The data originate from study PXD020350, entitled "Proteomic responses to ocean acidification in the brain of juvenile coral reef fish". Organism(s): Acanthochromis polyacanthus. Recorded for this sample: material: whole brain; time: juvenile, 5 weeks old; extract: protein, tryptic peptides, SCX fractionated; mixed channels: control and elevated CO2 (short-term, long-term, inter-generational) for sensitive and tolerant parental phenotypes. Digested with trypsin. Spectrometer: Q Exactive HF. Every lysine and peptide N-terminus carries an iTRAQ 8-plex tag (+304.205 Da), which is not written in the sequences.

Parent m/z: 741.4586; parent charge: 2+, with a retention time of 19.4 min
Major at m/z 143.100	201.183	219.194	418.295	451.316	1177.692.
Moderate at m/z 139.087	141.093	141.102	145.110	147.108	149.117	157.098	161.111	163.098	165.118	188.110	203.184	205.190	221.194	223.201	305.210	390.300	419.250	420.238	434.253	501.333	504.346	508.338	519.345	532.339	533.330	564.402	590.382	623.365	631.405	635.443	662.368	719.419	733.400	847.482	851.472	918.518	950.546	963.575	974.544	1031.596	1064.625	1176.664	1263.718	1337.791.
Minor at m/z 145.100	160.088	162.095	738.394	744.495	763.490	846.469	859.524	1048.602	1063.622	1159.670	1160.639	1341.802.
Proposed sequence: ITAEQALK
Estimated confidence: high, 98%
Modifications: only the fixed ones | Share of listed intensity explained: 23% | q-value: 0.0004 | Residues the ladder does not order: none
Ion assignments: y1 +K = 451.32 | y2 +L = 564.40 | y3 +A = 635.44 | y4 +Q = 763.49 | y6 +AE = 963.58 | y7 +T = 1064.63 | b1 +I = 418.30 | b2 +T = 519.35 | b3 +A = 590.38 | b4 +E = 719.42 | b5 +Q = 847.48 | b6 +A = 918.52 | b7 +L = 1031.60 | b2-H2O = 501.33 | a1 = 390.30 | intact tag = 305.21
Looks chimeric with: NIVLDDGK, charge 2, m/z 741.44; its peaks: y2 = 508.34 | b2 = 532.34 | y3 = 623.37 | b3 = 631.41 | y4 = 738.39 | b4 = 744.50 | y5 = 851.47 | b5 = 859.52 | y6 = 950.55 | b6 = 974.54 | y7 = 1063.62